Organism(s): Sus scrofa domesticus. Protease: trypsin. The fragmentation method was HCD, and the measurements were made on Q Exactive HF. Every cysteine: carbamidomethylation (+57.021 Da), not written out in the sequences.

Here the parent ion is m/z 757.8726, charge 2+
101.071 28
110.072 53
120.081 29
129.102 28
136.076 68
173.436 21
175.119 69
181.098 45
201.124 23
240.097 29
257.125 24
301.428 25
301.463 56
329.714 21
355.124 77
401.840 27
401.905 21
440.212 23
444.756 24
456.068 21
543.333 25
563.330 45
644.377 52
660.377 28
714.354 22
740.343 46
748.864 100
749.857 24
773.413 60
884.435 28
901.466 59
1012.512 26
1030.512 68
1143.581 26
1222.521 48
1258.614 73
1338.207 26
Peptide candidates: {"QQDLEQEGLEAVR": "99%"}
Elemental formula: C62H103N19O25 | Neutral mass: 1513.731 Da | Residues the ladder does not order: G8-V12
Assigned peaks:
101.071 28 a1
110.072 53 n/a
120.081 29 n/a
129.102 28 n/a
136.076 68 n/a
173.436 21 n/a
175.119 69 y1
181.098 45 n/a
201.124 23 n/a
240.097 29 b2-NH3
257.125 24 b2
301.428 25 n/a
301.463 56 n/a
329.714 21 n/a
355.124 77 b3-NH3
401.840 27 n/a
401.905 21 n/a
440.212 23 n/a
444.756 24 n/a
456.068 21 n/a
543.333 25 n/a
563.330 45 n/a
644.377 52 y6
660.377 28 n/a
714.354 22 n/a
740.343 46 n/a
748.864 100 prec-H2O^2
749.857 24 n/a
773.413 60 y7
884.435 28 y8-NH3
901.466 59 y8
1012.512 26 y9-H2O
1030.512 68 y9
1143.581 26 y10
1222.521 48 n/a
1258.614 73 y11
1338.207 26 n/a